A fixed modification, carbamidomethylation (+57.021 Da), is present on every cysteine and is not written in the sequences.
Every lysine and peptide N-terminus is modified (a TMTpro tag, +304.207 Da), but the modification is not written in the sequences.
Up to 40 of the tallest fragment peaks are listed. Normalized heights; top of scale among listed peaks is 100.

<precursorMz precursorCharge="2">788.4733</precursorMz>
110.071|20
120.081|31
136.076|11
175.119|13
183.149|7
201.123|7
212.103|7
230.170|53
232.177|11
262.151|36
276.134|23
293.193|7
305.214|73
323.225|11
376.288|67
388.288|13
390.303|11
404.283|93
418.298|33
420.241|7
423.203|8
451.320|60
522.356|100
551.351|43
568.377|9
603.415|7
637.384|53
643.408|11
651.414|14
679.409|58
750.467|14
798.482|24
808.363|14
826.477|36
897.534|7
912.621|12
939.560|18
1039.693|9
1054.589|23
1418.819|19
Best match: VFQFLN[+0.9840]AK 0.99
Modifications: deamidation on N6; Intensity explained: 69%; Bond coverage: 7 of 7; Observed mass: 1574.932 Da; Order not fixed by the main ion series: none
Fragment ions: 120.081 Imm-F, 276.134 FQ internal, 305.214 cleaved tag, 376.288 a(1), 404.283 b(1), 423.203 FQF internal, 451.320 y(1), 522.356 y(2), 551.351 b(2), 637.384 y(3), 651.414 a(3), 679.409 b(3), 750.467 y(4), 798.482 a(4), 826.477 b(4), 897.534 y(5), 939.560 b(5), 1054.589 b(6)

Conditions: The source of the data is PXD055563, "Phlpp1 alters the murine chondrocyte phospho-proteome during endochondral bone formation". Sample: Mus musculus. Experimental condition: material: chondrocytes; extract: total protein (unenriched); fraction: 08. Cleaved with trypsin. Source instrument: Orbitrap Fusion Lumos.